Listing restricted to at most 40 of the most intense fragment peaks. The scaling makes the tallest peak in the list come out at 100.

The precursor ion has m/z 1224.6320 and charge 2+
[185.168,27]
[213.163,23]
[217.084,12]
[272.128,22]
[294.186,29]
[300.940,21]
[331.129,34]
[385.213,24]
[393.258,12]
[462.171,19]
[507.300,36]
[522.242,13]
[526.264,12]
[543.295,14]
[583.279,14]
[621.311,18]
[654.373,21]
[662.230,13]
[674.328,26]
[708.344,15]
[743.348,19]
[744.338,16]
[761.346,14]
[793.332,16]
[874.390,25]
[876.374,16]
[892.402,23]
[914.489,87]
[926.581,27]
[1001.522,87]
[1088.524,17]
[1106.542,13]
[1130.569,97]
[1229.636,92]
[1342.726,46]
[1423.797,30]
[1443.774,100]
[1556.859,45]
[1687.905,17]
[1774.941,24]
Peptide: VISENMSMITLVESPYFNVFK, confident, 99%
Modifications: none
Elemental formula: C112H174N24O33S2
Calculated mass: 2447.2117 Da
Error: +15.4 ppm
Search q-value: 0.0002
Protein: Mannose-6-phosphate isomerase (manA, A0A1D2LZA3)
Position in protein: 231-251
Order not fixed by the main ion series: V1-I2, S3-M6, P15-Y16, F20-K21
Peak labels: 185.168: a2 | 213.163: b2 | 217.084: int(SE) | 294.186: y2 | 331.129: int(SEN) | 393.258: y3 | 462.171: int(SENM) | 507.300: y4 | 522.242: int(PYFN) | 526.264: b5-NH3 | 621.311: int(PYFNV) | 654.373: y5 | 674.328: b6 | 743.348: b7-H2O | 744.338: b7-NH3 | 874.390: b8-H2O | 892.402: b8 | 914.489: y7 | 1001.522: y8 | 1088.524: b10-H2O | 1106.542: b10 | 1130.569: y9 | 1229.636: y10 | 1342.726: y11 | 1443.774: y12 | 1556.859: y13 | 1687.905: y14 | 1774.941: y15

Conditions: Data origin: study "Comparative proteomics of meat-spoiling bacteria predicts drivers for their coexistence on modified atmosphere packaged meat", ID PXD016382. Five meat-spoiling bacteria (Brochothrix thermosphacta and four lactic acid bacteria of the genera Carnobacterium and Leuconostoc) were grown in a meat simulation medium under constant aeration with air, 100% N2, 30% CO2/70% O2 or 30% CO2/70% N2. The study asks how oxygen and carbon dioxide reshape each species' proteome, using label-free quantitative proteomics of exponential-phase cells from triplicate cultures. The proteins had been digested by trypsin. For these measurements the instrument was Q Exactive HF-X and fragmentation was done by HCD.